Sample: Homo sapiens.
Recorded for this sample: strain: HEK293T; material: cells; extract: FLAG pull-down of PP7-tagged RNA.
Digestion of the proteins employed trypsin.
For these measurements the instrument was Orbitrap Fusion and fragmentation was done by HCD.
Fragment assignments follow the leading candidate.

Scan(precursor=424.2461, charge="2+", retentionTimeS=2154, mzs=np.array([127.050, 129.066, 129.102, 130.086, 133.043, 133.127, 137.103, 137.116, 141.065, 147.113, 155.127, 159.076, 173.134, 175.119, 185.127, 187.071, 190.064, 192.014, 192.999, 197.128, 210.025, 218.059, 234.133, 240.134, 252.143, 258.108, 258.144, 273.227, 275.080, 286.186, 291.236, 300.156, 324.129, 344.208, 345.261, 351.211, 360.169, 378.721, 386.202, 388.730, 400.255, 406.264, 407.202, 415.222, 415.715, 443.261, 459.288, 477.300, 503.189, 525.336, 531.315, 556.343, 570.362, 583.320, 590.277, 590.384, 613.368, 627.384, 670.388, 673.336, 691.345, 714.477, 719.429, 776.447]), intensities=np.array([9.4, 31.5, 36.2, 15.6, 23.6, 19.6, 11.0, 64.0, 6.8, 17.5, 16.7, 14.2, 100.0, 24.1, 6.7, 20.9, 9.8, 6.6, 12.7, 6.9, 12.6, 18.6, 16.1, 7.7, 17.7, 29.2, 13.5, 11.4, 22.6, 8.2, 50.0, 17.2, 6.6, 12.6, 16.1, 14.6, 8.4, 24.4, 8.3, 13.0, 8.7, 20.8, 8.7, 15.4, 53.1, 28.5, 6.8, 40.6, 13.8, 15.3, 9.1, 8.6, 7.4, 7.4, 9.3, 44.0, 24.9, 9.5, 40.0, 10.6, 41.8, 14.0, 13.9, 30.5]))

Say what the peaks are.
155.13 y1
291.24 y2
406.26 y3
477.30 y4
590.38 y5
719.43 y6
776.45 y7
388.73 y7(2+)
129.07 b2
258.11 b3
137.12 y1-18
273.23 y2-18
459.29 y4-18
351.21 y6-18(2+)
300.16 int GEL

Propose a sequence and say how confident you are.
AGELADK[Label:13C(6)15N(2)]K[Label:13C(6)15N(2)]
Estimated confidence: confident

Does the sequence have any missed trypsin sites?
Missed sites: 0.

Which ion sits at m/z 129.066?
m/z 129.066 is assigned as b2, that is, the first 2 residues (AG), charge 1+.

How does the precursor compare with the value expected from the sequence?
Calculated m/z 424.2464 implies an error of -0.6 ppm.